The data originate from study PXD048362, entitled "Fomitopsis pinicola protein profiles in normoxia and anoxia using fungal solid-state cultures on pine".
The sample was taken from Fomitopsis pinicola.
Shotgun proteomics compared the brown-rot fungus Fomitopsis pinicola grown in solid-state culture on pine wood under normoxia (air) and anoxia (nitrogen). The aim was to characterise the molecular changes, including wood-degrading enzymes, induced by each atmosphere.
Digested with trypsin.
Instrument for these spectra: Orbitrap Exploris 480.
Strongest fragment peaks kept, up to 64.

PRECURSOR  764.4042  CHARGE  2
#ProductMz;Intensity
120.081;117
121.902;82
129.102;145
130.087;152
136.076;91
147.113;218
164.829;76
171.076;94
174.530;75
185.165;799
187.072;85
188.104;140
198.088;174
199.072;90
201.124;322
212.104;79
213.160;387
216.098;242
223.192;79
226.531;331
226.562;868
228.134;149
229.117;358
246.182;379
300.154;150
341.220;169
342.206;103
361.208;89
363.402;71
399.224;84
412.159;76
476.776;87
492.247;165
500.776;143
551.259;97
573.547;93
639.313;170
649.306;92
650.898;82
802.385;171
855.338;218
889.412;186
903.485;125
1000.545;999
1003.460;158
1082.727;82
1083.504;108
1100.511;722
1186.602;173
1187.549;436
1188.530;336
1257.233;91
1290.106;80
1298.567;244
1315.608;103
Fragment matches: {"903.485": "y9", "1000.545": "y10 +P", "500.776": "y10^2", "1186.602": "y12 +GE", "229.117": "b2 +DI", "342.206": "b3 +L", "399.224": "b4 +G", "201.124": "a2", "300.154": "internal LGE"}
What it could be:
- DILGEPGSLTTTAPR: 90%
PTMs: none | Precursor error: -0.1 ppm | Matched intensity: 21% | From protein: Sin3 associated polypeptide p18 (FOMPIDRAFT_1030248, S8FRC0) | Stretches of unproven order: D1-I2, G7-R15